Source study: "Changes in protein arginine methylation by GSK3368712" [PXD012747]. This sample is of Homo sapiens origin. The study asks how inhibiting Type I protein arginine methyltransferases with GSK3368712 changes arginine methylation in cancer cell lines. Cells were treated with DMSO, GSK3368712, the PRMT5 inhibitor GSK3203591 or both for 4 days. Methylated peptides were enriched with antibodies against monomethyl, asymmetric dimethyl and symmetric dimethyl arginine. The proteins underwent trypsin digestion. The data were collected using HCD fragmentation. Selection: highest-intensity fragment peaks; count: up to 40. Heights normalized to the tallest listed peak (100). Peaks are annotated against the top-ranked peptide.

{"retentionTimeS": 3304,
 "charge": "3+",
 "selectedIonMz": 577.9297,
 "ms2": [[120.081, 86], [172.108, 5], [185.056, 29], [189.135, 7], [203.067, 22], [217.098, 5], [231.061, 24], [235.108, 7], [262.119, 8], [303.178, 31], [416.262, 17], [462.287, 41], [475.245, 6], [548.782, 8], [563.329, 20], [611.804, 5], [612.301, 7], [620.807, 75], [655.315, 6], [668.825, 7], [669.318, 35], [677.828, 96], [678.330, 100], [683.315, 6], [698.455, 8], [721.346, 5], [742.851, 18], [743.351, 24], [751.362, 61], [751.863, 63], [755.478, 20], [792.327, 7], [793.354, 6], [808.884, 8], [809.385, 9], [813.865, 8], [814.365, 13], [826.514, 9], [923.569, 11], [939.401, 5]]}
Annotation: 189.135 [y1 +R[+14.0157]]; 303.178 [y3 +GG]; 416.262 [y4 +L]; 563.329 [y5 +F]; 475.245 [y8²⁺ +RDD]; 548.782 [y9²⁺ +F]; 620.807 [y11²⁺ +SG]; 677.828 [y12²⁺ +N]; 751.362 [y13²⁺ +F]; 231.061 [b2 +DD]; 939.401 [b8]; 172.108 [y1-NH3]; 611.804 [y11-H2O²⁺]; 668.825 [y12-H2O²⁺]; 669.318 [y12-NH3²⁺]; 742.851 [y13-NH3²⁺]; 203.067 [a2]; 262.119 [int(FN)]; 120.081 [imm(F)]; 612.301 [y11-H2O²⁺ isotope]; 678.330 [y12²⁺ isotope]; 743.351 [y13-NH3²⁺ isotope]; 751.863 [y13²⁺ isotope]
Best candidate: DDFNSGFRDDFLGGR[+14.0157] - 0.99
PTMs: methylation on R15; Elemental formula: C75H106N22O26; Calculated mass: 1730.7649 Da; Mass error: +1.4 ppm; Matched intensity: 79%; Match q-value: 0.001; Taxon: Homo sapiens; Precursor neutral mass: 1730.767 Da; Residues the ladder does not order: S5-G6